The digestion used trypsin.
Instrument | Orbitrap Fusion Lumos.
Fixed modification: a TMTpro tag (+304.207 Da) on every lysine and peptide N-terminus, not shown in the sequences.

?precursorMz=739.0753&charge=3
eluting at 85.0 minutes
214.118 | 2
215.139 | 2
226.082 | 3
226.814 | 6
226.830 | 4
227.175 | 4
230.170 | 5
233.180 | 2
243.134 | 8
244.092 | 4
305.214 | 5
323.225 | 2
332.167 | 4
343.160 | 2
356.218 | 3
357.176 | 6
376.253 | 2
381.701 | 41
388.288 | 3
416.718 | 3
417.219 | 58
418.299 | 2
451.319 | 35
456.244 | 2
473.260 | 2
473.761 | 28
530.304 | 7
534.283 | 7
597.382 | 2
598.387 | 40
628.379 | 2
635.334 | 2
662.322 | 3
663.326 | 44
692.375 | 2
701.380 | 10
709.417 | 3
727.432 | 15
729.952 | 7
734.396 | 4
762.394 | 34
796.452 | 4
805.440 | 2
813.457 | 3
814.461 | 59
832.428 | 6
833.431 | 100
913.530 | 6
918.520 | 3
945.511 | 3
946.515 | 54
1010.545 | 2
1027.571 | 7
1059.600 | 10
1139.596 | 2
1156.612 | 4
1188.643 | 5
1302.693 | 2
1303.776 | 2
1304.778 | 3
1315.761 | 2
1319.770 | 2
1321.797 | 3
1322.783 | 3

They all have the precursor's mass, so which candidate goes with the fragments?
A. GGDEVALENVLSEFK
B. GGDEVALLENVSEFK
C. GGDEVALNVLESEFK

GGDEVALLENVSEFK, candidate B. Series b and y, matched ions: 9 for A, 15 for B and 9 for C.

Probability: 0.99
Matched peaks: 833.43 [b(6)]; 814.46 [y(4)]; 946.52 [b(7)]; 663.33 [b(4)]; 598.39 [y(2)]; 451.32 [y(1)]; 762.39 [b(5)]; 727.43 [y(3)]; 1059.60 [b(8)]; 243.13 [int(LE)]; 534.28 [b(3)]; 1027.57 [y(6)]; 357.18 [int(LEN)]; 913.53 [y(5)]; 305.21 [whole tag]; 1188.64 [b(9)]; 1156.61 [y(7)]; 244.09 [int(EN)]; 734.40 [a(5)]; 227.18 [int(LL)]; 796.45 [y(4)-H2O]; 709.42 [y(3)-H2O]; 356.22 [int(LLE)]; 918.52 [a(7)]; 226.08 [int(EN-H2O)]; 214.12 [int(NV)]; 456.24 [int(LENV)]; 1139.60 [y(7)-NH3]; 1010.55 [y(6)-NH3]; 805.44 [a(6)]; 343.16 [int(ENV)]; 635.33 [a(4)]; 1302.69 [b(10)]; 215.14 [int(LE-CO)]